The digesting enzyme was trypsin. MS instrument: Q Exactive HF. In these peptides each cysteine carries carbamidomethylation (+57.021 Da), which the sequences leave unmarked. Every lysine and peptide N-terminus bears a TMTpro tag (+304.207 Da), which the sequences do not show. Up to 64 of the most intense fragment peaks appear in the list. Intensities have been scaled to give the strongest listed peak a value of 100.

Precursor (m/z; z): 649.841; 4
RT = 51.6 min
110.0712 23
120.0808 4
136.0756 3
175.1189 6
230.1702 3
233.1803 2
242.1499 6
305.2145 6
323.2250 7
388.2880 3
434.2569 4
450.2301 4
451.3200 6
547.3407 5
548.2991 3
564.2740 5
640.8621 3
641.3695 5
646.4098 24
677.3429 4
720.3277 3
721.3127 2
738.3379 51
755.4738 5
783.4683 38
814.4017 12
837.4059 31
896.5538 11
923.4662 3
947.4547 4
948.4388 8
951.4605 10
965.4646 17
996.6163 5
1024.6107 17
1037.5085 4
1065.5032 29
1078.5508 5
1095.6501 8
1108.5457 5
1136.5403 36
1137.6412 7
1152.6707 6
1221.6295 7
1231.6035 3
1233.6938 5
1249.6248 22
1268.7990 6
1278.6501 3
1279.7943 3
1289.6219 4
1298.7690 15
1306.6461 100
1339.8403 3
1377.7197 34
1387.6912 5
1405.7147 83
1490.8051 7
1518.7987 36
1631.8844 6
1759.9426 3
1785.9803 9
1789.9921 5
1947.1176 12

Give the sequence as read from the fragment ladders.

Precursor neutral mass is 2595.335 Da (m/z 649.841, charge state 4+).

Reading the y ions from the C-terminus, with water plus a proton (19.018) as the start:
y1 175.1189: +156.1011 = R
y? 450.2301: +275.1112 = maybe F + Q, or M(+15.99) + Q; order not shown
y? 564.2740: +114.0439 = N
y? 738.3379: +174.0639 = possibly S + S
y? 837.4059: +99.0680 = V
y? 965.4646: +128.0587 = Q
y? 1078.5508: +113.0862 = L/I
Subtract the last y ion from the whole peptide (MH+): 1517.79 = a gap, left open

Reading from the N-terminal end, the b series starts at a proton (1.007):
b2 548.2991: +547.2918 = maybe D + Q, or E + N, or G + W, after taking off the terminal +304.21; order not shown
b3 677.3429: +129.0438 = E
b4 814.4017: +137.0588 = H
b5 951.4605: +137.0588 = H
b6 1065.5032: +114.0427 = N
b7 1136.5403: +71.0371 = A
b8 1249.6248: +113.0845 = L/I
b9 1306.6461: +57.0213 = G
b10 1405.7147: +99.0686 = V
b11 1518.7987: +113.0840 = L/I
b12 1631.8844: +113.0857 = L/I
b13 1759.9426: +128.0582 = Q

These singly charged ions give only part of the sequence: <547.2918>EHHNALGVLLQV<174.0639>N<275.1112>R. Each L may be isoleucine.

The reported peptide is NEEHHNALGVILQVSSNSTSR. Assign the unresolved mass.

(tmtpro)-NE weighs 547.293, for the gap of 547.2918.
SS weighs 174.064, for the gap of 174.0639.
STS weighs 275.112, for the gap of 275.1112.
Whole peptide: calculated 2595.333 Da, measured 2595.335.

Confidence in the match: 0.99
Peaks accounted for: 110.0712 imm H, 175.1189 y_1, 242.1499 int(LQ), 305.2145 tag ion, 450.2301 y_4, 548.2991 b_2, 564.2740 y_5, 677.3429 b_3, 720.3277 y_7-H2O, 721.3127 y_7-NH3, 738.3379 y_7, 814.4017 b_4, 837.4059 y_8, 923.4662 a_5, 947.4547 y_9-H2O, 948.4388 y_9-NH3, 951.4605 b_5, 965.4646 y_9, 1037.5085 a_6, 1065.5032 b_6, 1078.5508 y_10, 1108.5457 a_7, 1136.5403 b_7, 1221.6295 a_8, 1231.6035 b_8-H2O, 1249.6248 b_8, 1278.6501 a_9, 1289.6219 b_9-NH3, 1306.6461 b_9, 1377.7197 a_10, 1405.7147 b_10, 1490.8051 a_11, 1518.7987 b_11, 1631.8844 b_12, 1759.9426 b_13